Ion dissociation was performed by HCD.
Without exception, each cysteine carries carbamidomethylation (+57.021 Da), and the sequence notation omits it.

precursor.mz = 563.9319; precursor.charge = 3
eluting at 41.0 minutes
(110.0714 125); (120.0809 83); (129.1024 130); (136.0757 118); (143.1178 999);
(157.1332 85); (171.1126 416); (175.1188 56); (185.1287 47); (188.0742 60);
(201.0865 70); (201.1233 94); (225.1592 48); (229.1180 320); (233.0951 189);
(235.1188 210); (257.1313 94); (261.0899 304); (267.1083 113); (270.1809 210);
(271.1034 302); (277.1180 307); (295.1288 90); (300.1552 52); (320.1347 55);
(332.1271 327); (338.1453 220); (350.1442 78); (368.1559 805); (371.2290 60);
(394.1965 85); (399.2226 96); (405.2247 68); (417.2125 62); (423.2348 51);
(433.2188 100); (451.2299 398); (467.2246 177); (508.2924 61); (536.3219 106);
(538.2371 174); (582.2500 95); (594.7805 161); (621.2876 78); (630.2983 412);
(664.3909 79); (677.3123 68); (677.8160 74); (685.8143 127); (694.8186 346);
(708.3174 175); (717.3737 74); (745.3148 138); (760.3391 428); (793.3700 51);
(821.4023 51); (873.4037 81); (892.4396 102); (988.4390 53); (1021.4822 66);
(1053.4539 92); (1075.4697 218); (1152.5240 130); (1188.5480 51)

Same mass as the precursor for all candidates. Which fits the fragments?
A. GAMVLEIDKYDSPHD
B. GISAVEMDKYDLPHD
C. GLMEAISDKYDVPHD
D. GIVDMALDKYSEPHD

Option: C; peptide: GLMEAISDKYDVPHD.

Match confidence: 99%
Annotated peaks:
110.0714,imm H
136.0757,imm Y
143.1178,a2
157.1332,int. AI-CO
171.1126,b2
185.1287,int. AI
201.0865,int. EA
201.1233,int. IS
233.0951,int. ME-CO
235.1188,int. PH
261.0899,int. ME
271.1034,y2
332.1271,int. MEA
350.1442,y3-H2O
368.1559,y3
467.2246,y4
538.2371,y9²⁺
582.2500,y5
594.7805,y10²⁺
621.2876,y11-H2O²⁺
630.2983,y11²⁺
685.8143,y12-H2O²⁺
694.8186,y12²⁺
745.3148,y6
760.3391,y13²⁺
873.4037,y7
988.4390,y8
1075.4697,y9
1188.5480,y10